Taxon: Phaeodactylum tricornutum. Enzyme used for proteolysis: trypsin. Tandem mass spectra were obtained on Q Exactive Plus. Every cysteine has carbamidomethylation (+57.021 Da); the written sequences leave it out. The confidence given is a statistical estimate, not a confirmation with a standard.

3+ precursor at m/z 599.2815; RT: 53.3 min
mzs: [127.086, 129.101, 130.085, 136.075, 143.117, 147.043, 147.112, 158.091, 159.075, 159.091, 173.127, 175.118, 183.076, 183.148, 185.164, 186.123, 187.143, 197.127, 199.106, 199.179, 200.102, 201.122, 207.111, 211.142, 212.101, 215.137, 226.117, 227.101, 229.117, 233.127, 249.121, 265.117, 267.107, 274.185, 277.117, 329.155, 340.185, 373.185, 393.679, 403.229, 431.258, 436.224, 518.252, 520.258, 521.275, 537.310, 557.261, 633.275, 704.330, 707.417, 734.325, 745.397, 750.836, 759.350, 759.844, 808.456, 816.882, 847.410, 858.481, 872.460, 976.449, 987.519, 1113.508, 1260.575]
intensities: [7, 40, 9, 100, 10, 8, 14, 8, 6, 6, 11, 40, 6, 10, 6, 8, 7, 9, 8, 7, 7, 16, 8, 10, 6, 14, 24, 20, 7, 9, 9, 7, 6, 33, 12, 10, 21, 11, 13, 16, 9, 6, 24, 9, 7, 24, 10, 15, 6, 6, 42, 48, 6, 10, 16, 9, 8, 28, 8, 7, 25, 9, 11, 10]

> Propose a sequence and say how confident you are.
#1 YPQFFHELTDDEVR | 0.99

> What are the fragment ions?
136.075  Y immonium
158.091  y1-NH3
175.118  y1
187.143  int. LT-CO
197.127  int. LT-H2O
201.122  int. EV-CO
215.137  int. LT
226.117  int. PQ
229.117  int. EV
233.127  a2
267.107  int. HE
274.185  y2
373.185  int. PQF
403.229  y3
518.252  y4
557.261  y9 2+
633.275  y5
704.330  y11 2+
734.325  y6
759.350  y12-H2O 2+
759.844  y12-NH3 2+
816.882  y13 2+
847.410  y7
976.449  y8
1113.508  y9
1260.575  y10